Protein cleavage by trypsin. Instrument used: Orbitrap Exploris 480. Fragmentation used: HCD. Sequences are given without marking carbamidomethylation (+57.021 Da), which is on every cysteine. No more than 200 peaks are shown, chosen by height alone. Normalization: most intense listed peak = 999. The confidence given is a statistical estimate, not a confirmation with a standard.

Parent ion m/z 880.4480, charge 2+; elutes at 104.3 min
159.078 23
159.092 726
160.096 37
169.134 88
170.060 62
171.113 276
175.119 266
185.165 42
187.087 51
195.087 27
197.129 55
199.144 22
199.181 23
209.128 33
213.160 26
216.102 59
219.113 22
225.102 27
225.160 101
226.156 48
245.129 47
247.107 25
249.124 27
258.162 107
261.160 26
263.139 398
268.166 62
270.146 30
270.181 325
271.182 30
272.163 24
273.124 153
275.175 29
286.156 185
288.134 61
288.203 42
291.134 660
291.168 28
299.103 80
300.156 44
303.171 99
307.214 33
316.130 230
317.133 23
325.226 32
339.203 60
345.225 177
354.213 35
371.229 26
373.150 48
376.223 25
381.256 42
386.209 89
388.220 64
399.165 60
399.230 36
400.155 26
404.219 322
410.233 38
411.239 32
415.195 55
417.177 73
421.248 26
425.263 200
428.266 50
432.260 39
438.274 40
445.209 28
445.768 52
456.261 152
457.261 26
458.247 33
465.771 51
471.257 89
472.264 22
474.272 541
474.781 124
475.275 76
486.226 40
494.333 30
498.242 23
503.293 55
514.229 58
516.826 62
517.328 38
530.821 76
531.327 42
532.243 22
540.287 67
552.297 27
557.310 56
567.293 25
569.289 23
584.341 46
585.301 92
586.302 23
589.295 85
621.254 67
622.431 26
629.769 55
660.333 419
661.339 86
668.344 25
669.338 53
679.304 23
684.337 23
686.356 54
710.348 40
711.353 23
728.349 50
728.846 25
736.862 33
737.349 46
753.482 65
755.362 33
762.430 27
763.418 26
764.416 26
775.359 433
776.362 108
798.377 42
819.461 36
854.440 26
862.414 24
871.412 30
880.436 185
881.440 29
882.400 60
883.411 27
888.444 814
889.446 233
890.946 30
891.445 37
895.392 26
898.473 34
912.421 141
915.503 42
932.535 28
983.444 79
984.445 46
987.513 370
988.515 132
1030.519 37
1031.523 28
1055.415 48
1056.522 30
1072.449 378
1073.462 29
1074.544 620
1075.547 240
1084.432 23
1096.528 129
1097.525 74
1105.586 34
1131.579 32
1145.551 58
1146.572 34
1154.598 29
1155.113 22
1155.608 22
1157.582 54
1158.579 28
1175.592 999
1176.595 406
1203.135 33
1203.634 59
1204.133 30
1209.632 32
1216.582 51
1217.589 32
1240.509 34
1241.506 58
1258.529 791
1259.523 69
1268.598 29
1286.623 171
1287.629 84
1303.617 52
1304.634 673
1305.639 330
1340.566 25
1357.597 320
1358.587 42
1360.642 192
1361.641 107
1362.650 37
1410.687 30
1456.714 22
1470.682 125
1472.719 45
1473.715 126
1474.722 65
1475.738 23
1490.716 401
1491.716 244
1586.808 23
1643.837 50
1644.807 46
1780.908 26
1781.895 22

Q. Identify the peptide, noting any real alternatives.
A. GLVWETSVLDADEGIR 0.99

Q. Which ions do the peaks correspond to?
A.
* 1175.592 = y11
* 888.444 = y8
* 159.092 = imm(W)
* 1304.634 = y12
* 1074.544 = y10
* 474.272 = y4
* 775.359 = y7
* 660.333 = y6
* 1176.595 = y11 isotope
* 1490.716 = y13
* 987.513 = y9
* 1305.639 = y12 isotope
* 270.181 = b3
* 171.113 = b2
* 175.119 = y1
* 1491.716 = y13 isotope
* 1075.547 = y10 isotope
* 889.446 = y8 isotope
* 316.130 = internal-WE
* 286.156 = internal-VW
* 345.225 = y3
* 1286.623 = b12
* 456.261 = b4
* 988.515 = y9 isotope
* 776.362 = y7 isotope
* 258.162 = internal-VW-CO
* 585.301 = b5
* 661.339 = y6 isotope
* 589.295 = y5
* 1287.629 = b12 isotope
* 475.275 = y4 isotope
* 417.177 = internal-WET
* 288.134 = internal-WE-CO
* 399.165 = internal-WET-H2O
* 557.310 = a5
* 1157.582 = y11-H2O
* 686.356 = b6
* 428.266 = a4
* 737.349 = y13-NH3++
* 300.156 = internal-LDA
* 288.203 = y2
* 185.165 = internal-LV-CO
* 160.096 = imm(W) isotope
* 736.862 = y13-H2O++
* 271.182 = b3 isotope
* 871.412 = y8-NH3
* 1158.579 = y11-H2O isotope
* 213.160 = internal-LV
* 457.261 = b4 isotope
* 854.440 = b8-H2O
* 668.344 = b6-H2O
* 567.293 = b5-H2O
* 586.302 = b5 isotope
* 317.133 = internal-WE isotope